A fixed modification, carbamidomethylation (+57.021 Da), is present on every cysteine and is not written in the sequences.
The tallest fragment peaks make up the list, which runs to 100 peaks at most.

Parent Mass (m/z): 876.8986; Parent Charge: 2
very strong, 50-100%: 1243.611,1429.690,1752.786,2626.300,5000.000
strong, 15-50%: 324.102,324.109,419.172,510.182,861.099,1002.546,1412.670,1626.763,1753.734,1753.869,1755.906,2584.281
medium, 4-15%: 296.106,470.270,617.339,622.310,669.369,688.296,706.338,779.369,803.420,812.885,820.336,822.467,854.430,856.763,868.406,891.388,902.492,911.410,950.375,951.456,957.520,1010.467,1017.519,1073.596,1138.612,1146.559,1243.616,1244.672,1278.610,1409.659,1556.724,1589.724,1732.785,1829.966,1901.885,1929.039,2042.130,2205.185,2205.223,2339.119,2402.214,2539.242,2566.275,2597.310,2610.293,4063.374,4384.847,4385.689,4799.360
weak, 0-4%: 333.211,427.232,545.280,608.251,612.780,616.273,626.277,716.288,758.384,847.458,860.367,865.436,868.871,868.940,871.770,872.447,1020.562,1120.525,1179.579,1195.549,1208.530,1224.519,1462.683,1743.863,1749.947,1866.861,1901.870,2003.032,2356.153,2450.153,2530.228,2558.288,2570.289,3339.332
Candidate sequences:
#1 YCWPEDVWFHVSK	secure, 99%
PTMs: only the fixed ones; Elemental formula: C84H109N19O21S; Calculated mass: 1751.7766 Da; Matched intensity: 36%; Residues the ladder does not order: V11-K13
Peak annotations:
296.106,a2
324.102,b2
333.211,y3
470.270,y4
510.182,b3
617.339,y5
622.310,y10^2
706.338,y11-18^2
803.420,y6
902.492,y7
950.375,b7
1017.519,y8
1146.559,y9
1243.611,y10
1412.670,y11-17
1429.690,y11
1589.724,y12
1752.786,prec

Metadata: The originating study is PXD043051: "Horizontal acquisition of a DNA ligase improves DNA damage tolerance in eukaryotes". In terms of species, the sample is from Adineta vaga. Conditions of this sample: material: whole animal soluble protein extract. The digestion used trypsin. Instrument of acquisition: timsTOF Pro.